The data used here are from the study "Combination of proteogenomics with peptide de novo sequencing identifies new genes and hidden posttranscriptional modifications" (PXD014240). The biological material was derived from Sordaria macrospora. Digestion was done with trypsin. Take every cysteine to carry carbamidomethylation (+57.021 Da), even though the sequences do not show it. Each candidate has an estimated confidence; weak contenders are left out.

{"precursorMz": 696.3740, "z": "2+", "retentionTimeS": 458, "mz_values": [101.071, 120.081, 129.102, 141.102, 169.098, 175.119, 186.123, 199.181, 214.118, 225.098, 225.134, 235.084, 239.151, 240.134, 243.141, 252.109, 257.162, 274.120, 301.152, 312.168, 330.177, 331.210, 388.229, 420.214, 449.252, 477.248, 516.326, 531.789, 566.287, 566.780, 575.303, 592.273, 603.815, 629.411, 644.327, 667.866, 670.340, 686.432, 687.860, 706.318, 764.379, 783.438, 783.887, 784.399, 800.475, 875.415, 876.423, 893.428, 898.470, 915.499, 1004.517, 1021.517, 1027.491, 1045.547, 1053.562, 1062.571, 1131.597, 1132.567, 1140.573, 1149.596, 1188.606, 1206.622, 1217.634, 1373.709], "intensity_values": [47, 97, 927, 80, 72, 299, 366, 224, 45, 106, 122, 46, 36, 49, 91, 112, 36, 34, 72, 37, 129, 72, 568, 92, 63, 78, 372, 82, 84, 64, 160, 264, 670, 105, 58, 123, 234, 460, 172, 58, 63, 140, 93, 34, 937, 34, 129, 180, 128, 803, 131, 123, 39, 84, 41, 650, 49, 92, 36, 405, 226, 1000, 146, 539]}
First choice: GKGSFDNGLKGGVR, near certain, 99%
Molecular formula: C59H98N20O19
Mass error: +1.2 ppm
Protein: Succinate--CoA ligase [ADP-forming] subunit beta, mitochondrial (SMACR_00014, A0A8S8ZFW9)
Location: 91-104
Organism: Sordaria macrospora
Observed mass: 1390.733 Da
Annotated peaks: 120.08: immonium F, 169.10: b_2-NH3, 175.12: y_1, 186.12: b_2, 214.12: int(GGV), 225.13: b_3-H2O, 243.14: b_3, 257.16: y_2-NH3, 312.17: b_4-H2O, 330.18: b_4, 331.21: y_3, 388.23: y_4, 449.25: y_9-H2O++, 477.25: b_5, 516.33: y_5, 531.79: y_10++, 575.30: y_11++, 592.27: b_6, 603.82: y_12++, 629.41: y_6, 667.87: y_13++, 686.43: y_7, 687.86: precursor-NH3++, 706.32: b_7, 783.44: y_8-NH3, 800.48: y_8, 876.42: b_9, 898.47: y_9-NH3, 915.50: y_9, 1004.52: b_10, 1045.55: y_10-NH3, 1062.57: y_10, 1131.60: y_11-H2O, 1132.57: y_11-NH3, 1149.60: y_11, 1188.61: y_12-H2O, 1206.62: y_12, 1217.63: b_13